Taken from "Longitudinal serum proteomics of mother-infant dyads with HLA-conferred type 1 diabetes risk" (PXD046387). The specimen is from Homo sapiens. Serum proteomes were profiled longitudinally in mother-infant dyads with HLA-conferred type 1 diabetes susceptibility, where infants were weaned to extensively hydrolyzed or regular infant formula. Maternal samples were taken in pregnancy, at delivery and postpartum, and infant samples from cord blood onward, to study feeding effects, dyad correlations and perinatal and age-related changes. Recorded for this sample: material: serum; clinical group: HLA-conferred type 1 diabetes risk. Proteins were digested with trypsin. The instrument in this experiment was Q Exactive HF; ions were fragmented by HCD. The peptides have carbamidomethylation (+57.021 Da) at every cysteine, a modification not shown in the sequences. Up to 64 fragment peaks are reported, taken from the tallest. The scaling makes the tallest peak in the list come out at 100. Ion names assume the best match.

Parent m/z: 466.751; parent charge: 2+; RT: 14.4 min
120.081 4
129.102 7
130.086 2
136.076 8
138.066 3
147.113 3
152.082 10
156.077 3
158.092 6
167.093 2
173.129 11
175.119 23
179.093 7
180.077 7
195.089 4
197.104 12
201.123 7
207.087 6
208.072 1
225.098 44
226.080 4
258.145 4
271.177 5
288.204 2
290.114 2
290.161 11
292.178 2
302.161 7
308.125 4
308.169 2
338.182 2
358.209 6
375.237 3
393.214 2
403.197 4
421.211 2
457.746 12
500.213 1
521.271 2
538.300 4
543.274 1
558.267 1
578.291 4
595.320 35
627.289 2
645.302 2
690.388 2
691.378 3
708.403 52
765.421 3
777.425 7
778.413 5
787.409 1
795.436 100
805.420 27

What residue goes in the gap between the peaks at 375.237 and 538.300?
The difference is 163.063, which corresponds to tyrosine (Y), residue mass 163.063.

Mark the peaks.
y7 at 795.436 | y6 at 708.403 | b2 at 225.098 | y5 at 595.320 | y1 at 175.119 | p-18(2+) at 457.746 | a2 at 197.104 | internal SI-28 at 173.129 | immonium Y at 136.076 | y7-18 at 777.425 | internal SI at 201.123 | y3-17 at 358.209 | y1-17 at 158.092 | b2-18 at 207.087 | y2-17 at 271.177 | y7-17 at 778.413 | internal GYS at 308.125 | y4 at 538.300 | y5-17 at 578.291 | internal SIG at 258.145 | y3 at 375.237 | y6-17 at 691.378 | internal SIGY at 421.211 | b6-18 at 627.289 | internal GYS-18 at 290.114 | y2 at 288.204 | y4-17 at 521.271 | y6-18 at 690.388 | b3 at 338.182 | b6 at 645.302 | b5 at 558.267

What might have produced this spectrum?
HSIGYSIR
Reliability: 99%
Other contenders: none